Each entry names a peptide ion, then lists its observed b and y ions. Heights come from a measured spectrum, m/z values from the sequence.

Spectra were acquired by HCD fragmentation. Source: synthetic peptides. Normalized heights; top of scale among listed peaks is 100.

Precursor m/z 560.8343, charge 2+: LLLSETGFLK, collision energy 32
147.113 5 y1
227.175 62 b2
260.197 6 y2
340.259 2 b3
407.265 4 y3
447.750 1 y8(2+)
464.287 6 y4
565.334 14 y5
694.377 12 y6
781.409 64 y7
894.493 100 y8
1007.577 14 y9

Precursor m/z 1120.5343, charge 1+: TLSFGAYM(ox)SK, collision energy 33
147.113 6 y1
215.139 20 b2
234.145 38 y2
302.171 18 b3
381.180 100 y3
506.261 16 b5
544.244 90 y4
577.298 38 b6
615.281 30 y5
672.302 68 y6
740.361 20 b7
819.371 39 y7
906.403 53 y8
1019.487 9 y9

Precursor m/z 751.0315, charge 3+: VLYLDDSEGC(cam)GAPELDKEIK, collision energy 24
213.160 31 b2
260.197 3 y2
376.223 13 b3
486.274 5 y8(2+)
517.334 3 y4
658.829 6 y12(2+)
723.351 3 y13(2+)
766.867 8 y14(2+)
824.380 11 y15(2+)
881.894 53 y16(2+)
938.436 44 y17(2+)
971.541 12 y8
1019.967 100 y18(2+)
1076.509 9 y19(2+)
1099.599 3 y10

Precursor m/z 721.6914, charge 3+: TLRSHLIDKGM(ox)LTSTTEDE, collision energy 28
148.060 100 y1
215.139 3 b2
263.087 94 y2
354.711 14 b6(2+)
371.240 8 b3
392.130 5 y3
458.272 7 b4
468.767 9 b8(2+)
493.178 4 y4
595.331 22 b5
634.843 11 b11(2+)
691.385 19 b12(2+)
708.415 20 b6
741.909 41 b13(2+)
785.424 19 b14(2+)
821.499 35 b7
835.948 52 b15(2+)
886.472 25 b16(2+)
936.526 34 b8
950.993 70 b17(2+)
1008.507 22 b18(2+)
1064.621 8 b9

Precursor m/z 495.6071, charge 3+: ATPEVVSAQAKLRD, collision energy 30
134.045 11 y1
173.092 29 b2
401.233 4 y7(2+)
403.230 14 y3
444.749 32 y8(2+)
494.283 54 y9(2+)
531.325 11 y4
543.817 100 y10(2+)
602.362 21 y5
608.338 71 y11(2+)
656.865 100 y12(2+)
730.421 11 y6
801.458 11 y7
888.490 36 y8
987.558 18 y9
1086.627 7 y10

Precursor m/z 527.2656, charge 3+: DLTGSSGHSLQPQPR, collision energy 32
175.119 6 y1
229.118 35 b2
249.145 5 y4(2+)
272.172 15 y2
330.166 7 b3
400.230 3 y3
413.233 1 y7(2+)
481.762 17 y8(2+)
497.283 78 y4
510.273 8 y9(2+)
553.789 11 y10(2+)
597.305 18 y11(2+)
625.342 25 y5
625.815 53 y12(2+)
676.339 100 y13(2+)
738.426 19 y6
825.458 41 y7
962.517 5 y8
1019.538 4 y9
1106.570 1 y10

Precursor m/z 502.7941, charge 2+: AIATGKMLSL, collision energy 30
132.102 13 y1
185.128 80 b2
219.134 24 y2
256.166 18 b3
357.213 3 b4
375.215 4 y7(2+)
463.258 3 y4
591.353 5 y5
648.375 30 y6
673.370 5 b7
749.423 38 y7
786.454 9 b8
820.460 100 y8
873.486 4 b9